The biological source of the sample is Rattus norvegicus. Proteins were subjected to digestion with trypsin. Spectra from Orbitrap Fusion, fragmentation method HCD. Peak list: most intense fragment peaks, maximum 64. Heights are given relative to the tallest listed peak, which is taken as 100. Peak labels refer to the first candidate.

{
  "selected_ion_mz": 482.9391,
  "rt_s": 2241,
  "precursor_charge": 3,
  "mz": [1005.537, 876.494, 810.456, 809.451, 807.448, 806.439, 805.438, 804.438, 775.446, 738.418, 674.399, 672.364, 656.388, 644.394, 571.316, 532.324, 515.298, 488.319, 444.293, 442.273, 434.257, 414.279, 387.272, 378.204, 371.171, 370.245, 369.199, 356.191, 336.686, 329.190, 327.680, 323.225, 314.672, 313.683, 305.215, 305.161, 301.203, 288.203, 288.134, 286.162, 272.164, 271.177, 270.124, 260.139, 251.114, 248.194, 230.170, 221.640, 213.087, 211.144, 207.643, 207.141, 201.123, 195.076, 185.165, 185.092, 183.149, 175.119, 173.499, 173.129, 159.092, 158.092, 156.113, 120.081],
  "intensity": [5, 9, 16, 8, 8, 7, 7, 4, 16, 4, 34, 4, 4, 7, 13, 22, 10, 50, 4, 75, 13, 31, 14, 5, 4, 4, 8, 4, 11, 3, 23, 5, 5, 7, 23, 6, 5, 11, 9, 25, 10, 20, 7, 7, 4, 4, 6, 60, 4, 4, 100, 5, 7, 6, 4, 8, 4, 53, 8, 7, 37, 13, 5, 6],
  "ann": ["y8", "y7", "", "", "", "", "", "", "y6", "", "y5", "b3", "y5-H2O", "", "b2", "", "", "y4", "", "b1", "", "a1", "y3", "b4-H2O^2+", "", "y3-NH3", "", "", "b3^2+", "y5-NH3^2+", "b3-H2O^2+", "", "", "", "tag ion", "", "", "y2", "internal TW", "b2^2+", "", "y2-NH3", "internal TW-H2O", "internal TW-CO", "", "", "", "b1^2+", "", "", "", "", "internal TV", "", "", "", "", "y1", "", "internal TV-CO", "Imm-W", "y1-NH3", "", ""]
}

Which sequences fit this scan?
- (tmtpro)-HETTWTVLR (0.99)

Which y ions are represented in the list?
y1, y2, y3, y4, y5, y6, y7 and y8.

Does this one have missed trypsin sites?
No missed sites.

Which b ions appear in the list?
b1, b2 and b3.